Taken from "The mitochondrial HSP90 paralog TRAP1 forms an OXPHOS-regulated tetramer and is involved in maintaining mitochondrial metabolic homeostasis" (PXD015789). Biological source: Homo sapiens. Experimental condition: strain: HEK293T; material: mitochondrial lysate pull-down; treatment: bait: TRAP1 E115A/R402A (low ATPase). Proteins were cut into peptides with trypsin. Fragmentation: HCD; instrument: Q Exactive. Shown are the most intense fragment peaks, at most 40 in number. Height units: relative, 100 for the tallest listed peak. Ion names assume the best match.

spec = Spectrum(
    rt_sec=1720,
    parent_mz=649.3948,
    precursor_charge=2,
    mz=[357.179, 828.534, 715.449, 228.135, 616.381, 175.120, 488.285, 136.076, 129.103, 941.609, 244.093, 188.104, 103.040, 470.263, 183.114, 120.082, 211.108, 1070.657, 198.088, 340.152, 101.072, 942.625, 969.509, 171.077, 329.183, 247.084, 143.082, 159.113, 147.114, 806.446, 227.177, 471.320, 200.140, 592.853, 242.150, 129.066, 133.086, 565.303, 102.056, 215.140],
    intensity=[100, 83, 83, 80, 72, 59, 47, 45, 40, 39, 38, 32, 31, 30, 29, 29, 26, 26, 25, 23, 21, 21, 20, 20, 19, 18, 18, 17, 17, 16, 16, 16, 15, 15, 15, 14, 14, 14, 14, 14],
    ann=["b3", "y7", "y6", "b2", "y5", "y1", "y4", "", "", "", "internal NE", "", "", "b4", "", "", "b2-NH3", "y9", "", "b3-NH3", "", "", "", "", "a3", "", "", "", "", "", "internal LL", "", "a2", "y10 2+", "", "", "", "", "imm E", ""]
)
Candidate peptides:
1) LNELLVKALER (prob. 0.99)
Modifications: none
Error: -1.1 ppm
Matched intensity: 59%
Bond coverage: 8 of 10
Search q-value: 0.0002
Neutral mass: 1296.775 Da
Residues the ladder does not order: A8-E10